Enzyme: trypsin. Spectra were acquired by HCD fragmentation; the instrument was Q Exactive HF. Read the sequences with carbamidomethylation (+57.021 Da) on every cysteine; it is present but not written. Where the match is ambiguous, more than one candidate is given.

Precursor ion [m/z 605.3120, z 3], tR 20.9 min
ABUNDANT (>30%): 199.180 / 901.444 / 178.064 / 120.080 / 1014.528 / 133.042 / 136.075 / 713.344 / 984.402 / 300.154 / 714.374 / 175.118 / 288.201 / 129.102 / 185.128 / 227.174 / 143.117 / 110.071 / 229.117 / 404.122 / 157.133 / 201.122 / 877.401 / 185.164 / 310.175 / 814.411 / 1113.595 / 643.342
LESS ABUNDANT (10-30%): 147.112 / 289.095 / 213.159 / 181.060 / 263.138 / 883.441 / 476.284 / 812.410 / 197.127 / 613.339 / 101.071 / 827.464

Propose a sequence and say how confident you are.
CQDLALVLSSNHSLTR [99%]

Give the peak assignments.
{"y8": 901.444, "y9": 1014.528, "a1": 133.042, "b13^2": 713.344, "internal DLA": 300.154, "y1": 175.118, "immonium H": 110.071, "b3": 404.122, "y7": 814.411, "y10": 1113.595, "b2": 289.095, "y8-18": 883.441, "y4": 476.284, "y5": 613.339, "immonium Q": 101.071}

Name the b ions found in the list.
b2, b3 and b13.

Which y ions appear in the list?
y1, y4, y5, y7, y8, y9 and y10.